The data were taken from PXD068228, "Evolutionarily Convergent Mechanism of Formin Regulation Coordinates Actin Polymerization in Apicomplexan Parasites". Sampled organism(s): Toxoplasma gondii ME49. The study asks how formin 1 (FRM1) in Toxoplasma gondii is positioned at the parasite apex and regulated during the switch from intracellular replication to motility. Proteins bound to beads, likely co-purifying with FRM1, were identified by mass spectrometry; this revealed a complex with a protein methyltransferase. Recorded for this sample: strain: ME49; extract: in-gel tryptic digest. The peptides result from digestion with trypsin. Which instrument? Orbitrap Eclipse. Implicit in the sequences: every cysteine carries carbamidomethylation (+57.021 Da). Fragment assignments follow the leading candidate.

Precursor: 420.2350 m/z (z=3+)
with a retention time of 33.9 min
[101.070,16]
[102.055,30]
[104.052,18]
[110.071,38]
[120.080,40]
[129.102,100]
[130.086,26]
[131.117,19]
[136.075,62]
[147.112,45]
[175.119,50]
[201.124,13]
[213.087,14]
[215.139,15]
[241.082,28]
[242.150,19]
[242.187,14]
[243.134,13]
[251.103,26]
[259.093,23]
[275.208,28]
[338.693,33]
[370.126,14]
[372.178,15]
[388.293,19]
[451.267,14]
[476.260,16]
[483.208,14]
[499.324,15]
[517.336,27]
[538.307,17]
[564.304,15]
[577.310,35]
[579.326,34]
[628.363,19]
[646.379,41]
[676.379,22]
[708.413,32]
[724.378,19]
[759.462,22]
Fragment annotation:
m/z 147.112: y1
m/z 275.208: y2
m/z 388.293: y3
m/z 517.336: y4
m/z 646.379: y5
m/z 759.462: y6
m/z 242.150: b2
m/z 129.102: y1-H2O
m/z 130.086: y1-NH3
m/z 499.324: y4-H2O
m/z 628.363: y5-H2O
m/z 564.304: y9-H2O^2
m/z 483.208: b4-NH3
m/z 372.178: internal EEL
m/z 101.070: imm. Q
m/z 102.055: imm. E
Peptide call: LQEELEELKK
Confidence: 99%
Close rivals: none
PTMs: none
Formula: C55H95N13O20
Precursor mass error: +1.2 ppm
From protein: G protein gamma domain-containing protein (TGME49_252880, S8FDT0)
Location: 2385-2394
Organism: Toxoplasma gondii